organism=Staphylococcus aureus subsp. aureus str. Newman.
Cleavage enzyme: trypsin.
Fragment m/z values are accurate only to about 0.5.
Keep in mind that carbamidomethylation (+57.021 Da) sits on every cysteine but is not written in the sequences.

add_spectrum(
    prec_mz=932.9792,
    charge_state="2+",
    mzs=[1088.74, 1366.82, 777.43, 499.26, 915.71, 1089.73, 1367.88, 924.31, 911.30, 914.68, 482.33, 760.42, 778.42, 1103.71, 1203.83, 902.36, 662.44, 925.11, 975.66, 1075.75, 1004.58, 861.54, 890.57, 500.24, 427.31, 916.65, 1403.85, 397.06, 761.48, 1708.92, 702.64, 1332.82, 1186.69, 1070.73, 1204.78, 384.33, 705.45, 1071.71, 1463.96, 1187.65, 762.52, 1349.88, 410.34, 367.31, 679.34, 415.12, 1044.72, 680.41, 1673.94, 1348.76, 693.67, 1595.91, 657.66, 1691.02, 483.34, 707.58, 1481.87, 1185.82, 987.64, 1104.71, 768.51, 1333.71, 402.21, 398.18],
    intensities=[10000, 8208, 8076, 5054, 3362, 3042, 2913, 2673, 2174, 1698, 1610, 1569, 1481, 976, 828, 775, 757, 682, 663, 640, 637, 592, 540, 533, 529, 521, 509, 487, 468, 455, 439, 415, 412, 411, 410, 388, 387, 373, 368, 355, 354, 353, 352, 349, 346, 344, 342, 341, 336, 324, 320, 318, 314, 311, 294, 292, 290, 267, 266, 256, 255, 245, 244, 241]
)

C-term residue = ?
R (arginine).

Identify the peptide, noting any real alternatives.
{"RLNDYDLNVTQATVSR": "99%"}

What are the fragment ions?
367.31 is b3-NH3, 384.33 is b3, 482.33 is b4-NH3, 483.34 is b4-NH3 isotope, 499.26 is b4, 500.24 is b4 isotope, 662.44 is b5, 760.42 is b6-NH3, 761.48 is b6-NH3 isotope, 762.52 is y7, 777.43 is b6, 778.42 is b6 isotope, 861.54 is y8, 890.57 is b7, 924.31 is parent-H2O++, 975.66 is y9, 987.64 is b8-NH3, 1004.58 is b8, 1070.73 is y10-H2O, 1075.75 is a9, 1088.74 is y10, 1089.73 is y10 isotope, 1103.71 is b9, 1104.71 is b9 isotope, 1185.82 is y11-H2O, 1203.83 is y11, 1332.82 is b11, 1333.71 is b11 isotope, 1348.76 is y12-H2O, 1349.88 is y12-NH3, 1366.82 is y12, 1367.88 is y12 isotope, 1403.85 is b12, 1463.96 is y13-H2O, 1481.87 is y13, 1595.91 is y14, 1673.94 is b15-NH3, 1708.92 is y15

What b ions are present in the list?
b3, b4, b5, b6, b7, b8, b9, b11 and b12.

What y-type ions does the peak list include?
y7, y8, y9, y10, y11, y12, y13, y14 and y15.

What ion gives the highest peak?
For m/z 1088.74, the assignment is y10: the last 10 residues (LNVTQATVSR), charge 1+.

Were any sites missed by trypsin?
Yes; the enzyme missed 1, after R1.